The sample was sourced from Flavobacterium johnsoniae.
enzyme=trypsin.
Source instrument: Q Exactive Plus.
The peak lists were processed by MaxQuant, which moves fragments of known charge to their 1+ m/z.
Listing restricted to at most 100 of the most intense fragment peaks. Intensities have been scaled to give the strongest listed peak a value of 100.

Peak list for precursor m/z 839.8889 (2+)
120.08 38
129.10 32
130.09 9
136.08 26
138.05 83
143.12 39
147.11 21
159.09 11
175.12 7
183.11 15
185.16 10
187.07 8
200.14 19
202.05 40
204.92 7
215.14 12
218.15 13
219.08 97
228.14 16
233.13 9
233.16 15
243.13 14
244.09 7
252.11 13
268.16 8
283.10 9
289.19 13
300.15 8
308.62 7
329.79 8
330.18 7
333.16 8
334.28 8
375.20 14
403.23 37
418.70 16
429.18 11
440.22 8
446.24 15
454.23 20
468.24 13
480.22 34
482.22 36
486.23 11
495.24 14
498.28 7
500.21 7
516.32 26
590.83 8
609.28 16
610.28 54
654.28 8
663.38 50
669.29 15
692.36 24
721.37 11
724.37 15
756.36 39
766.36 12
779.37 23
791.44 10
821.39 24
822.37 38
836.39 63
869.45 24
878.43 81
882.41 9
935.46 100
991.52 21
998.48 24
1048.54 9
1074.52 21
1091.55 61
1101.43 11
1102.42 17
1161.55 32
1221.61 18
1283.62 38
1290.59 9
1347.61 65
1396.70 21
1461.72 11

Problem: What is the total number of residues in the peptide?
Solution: The peptide is 14 residues long.

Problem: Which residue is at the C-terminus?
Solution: Lysine [K].

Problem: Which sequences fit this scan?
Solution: AM[Oxidation]LGEYELGLM[Oxidation]YEK
Reliability: 0.99
Close rivals: none

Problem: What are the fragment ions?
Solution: 219.08 b2, 1347.61 y11, 756.36 y6, 1283.62 y11-CH4SO, 129.10 y1-H2O, 1161.55 y9, 136.08 imm Y, 998.48 y8, 869.45 y7, 692.36 y6-CH4SO, 1396.70 y12-CH4SO, 147.11 y1, 454.23 b5-CH4SO, 1290.59 y10, 130.09 y1-NH3, 268.16 b3-CH4SO, 500.21 b5-H2O

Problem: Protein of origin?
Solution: Alpha/beta hydrolase (SAMN05444388_10819, A0A1M5R5F9), residues 332 to 345; it is shared, with other genes numbering 1.

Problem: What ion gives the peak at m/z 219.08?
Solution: The peak at m/z 219.08 is assigned to b2, which represents the first 2 residues (AM), charge 1+.

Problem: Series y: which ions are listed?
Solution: y1, y6, y7, y8, y9, y10 and y11.

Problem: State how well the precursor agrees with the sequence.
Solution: We calculate m/z 839.8888, so the error is +0.1 ppm.